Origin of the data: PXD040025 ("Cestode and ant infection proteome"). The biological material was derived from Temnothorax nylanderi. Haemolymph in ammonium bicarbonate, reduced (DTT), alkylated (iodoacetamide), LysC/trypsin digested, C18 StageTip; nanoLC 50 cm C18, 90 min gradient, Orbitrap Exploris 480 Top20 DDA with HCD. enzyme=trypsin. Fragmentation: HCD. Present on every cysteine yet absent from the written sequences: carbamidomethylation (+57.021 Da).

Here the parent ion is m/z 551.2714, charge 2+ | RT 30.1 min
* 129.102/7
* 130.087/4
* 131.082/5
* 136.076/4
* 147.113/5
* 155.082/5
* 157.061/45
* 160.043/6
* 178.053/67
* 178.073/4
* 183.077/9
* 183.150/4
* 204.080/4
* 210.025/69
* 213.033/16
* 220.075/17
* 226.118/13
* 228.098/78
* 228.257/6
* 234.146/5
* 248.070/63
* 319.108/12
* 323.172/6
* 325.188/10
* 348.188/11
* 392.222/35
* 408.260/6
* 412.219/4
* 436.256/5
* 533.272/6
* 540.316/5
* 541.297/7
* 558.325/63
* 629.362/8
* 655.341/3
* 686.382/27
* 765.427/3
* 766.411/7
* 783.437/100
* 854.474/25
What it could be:
  SCAPGAPLNSK (very strong)
Elemental formula: C45H76N14O16S
Calculated monoisotopic mass: 1100.5284 Da
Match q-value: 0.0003
Order taken from the database: S1-C2, P7-L8
Marked peaks:
  147.113 y1+
  234.146 y2+
  348.188 y3+
  558.325 y5+
  629.362 y6+
  686.382 y7+
  783.437 y8+
  392.222 y8++
  854.474 y9+
  248.070 b2+
  319.108 b3+
  129.102 y1-H2O+
  130.087 y1-NH3+
  540.316 y5-H2O+
  541.297 y5-NH3+
  765.427 y8-H2O+
  766.411 y8-NH3+
  220.075 a2+
  155.082 internal PG
  226.118 internal APG
  323.172 internal PGAP
  325.188 internal PLN
  412.219 internal PLNS
  436.256 internal PGAPL